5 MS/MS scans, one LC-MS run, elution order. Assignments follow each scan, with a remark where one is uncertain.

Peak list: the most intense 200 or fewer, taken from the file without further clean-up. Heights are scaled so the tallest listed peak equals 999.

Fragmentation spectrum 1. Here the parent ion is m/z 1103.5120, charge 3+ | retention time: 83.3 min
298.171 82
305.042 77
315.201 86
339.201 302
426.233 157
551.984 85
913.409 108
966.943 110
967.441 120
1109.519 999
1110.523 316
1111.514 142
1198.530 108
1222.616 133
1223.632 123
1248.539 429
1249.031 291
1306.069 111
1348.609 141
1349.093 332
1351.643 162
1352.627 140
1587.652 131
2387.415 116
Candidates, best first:
1. SVSPLQSITSC(cam)NTPMSEHELPVSSSNSFER at M+1 | 60%
Measured neutral mass: 3307.514 Da (M+1 peak)
Peak labels: y10 at 1109.52; y22^2+ at 1248.54; y10 iso1 at 1110.52; internal PLQ at 339.20; y22^2+ iso1 at 1249.03; y12 at 1351.64; internal SPLQ at 426.23; y24^2+ at 1348.61; y11 at 1222.62; y17^2+ iso1 at 967.44; y17^2+ at 966.94; y8 at 913.41

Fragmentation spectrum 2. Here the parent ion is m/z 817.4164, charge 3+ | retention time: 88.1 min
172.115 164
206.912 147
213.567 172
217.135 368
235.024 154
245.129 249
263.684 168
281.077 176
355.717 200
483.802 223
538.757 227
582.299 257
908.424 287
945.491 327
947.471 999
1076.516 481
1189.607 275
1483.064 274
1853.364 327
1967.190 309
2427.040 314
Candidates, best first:
1. MLTEYRNPAIEALDSDQELIK at M+1 | 90%
Backbone bonds with an ion: 5 of 20
Protein match: IML2-like protein YKR018C (YKR018C, P36114)
Position in protein: 598-618
Species: Saccharomyces cerevisiae
Measured neutral mass: 2449.227 Da (M+1 peak)
Stretches of unproven order: M1-L2, T3-N7, P8-A9, E11-L13, D14-K21
Peak labels: y8 at 947.47; b9 at 1076.52; a2 at 217.14; b7 at 908.42; b10 at 1189.61; b2 at 245.13; b9^2+ at 538.76

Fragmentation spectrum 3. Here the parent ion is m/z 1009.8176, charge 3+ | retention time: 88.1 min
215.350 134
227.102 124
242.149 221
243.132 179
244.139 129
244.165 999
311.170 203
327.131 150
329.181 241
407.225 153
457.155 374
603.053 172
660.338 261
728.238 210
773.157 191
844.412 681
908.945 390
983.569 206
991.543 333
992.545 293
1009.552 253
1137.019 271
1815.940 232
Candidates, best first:
1. LQSLLEAPEDDPN(deam)QMIEMKPSPGFDPK | 65%
2. LQSLLEAPEDDPNQ(deam)MIEMKPSPGFDPK | 15%
3. LQSLLEAPEDDPNQMIEMKPSPGFDPK at M+1 | 5%
Deamidation and a 13C precursor both add about 1 Da.
Protein match: Oligomycin resistance ATP-dependent permease YOR1 (YOR1, P53049)
Position in protein: 501-527
Species: Saccharomyces cerevisiae
Measured neutral mass: 3026.431 Da
Peak labels for the leading candidate: y2 at 244.17; y8 at 844.41; y16^2+ at 908.95; internal PEDD at 457.16; y20^2+ at 1137.02; y6 at 660.34; b3 at 329.18; b2 at 242.15; b3-H2O at 311.17; internal LE at 243.13; internal PE at 227.10

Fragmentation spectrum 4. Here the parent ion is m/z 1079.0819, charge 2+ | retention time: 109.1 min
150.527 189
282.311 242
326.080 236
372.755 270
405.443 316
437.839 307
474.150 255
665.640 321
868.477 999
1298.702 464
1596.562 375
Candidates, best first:
1. LENFVALAPAVYPGPLLDEK at M+1 | 55%
Measured neutral mass: 2156.149 Da (M+1 peak)
Peak labels: y8 at 868.48; y12 at 1298.70

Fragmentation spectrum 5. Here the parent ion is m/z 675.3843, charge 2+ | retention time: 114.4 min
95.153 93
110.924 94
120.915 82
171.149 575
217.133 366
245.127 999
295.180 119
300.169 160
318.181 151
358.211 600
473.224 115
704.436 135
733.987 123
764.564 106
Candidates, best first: no peptide assigned
Measured neutral mass: 1348.754 Da

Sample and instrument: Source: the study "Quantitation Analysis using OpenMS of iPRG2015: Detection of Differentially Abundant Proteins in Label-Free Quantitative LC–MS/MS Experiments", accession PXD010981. Source organism: Saccharomyces cerevisiae. Recorded for this sample: strain: S288c (ATCC 204508); material: tryptic digest of whole cells with spiked-in protein digests; spike-in mixture: sample 1. The peptides come from proteins digested with trypsin. Which instrument and fragmentation? Q Exactive and HCD.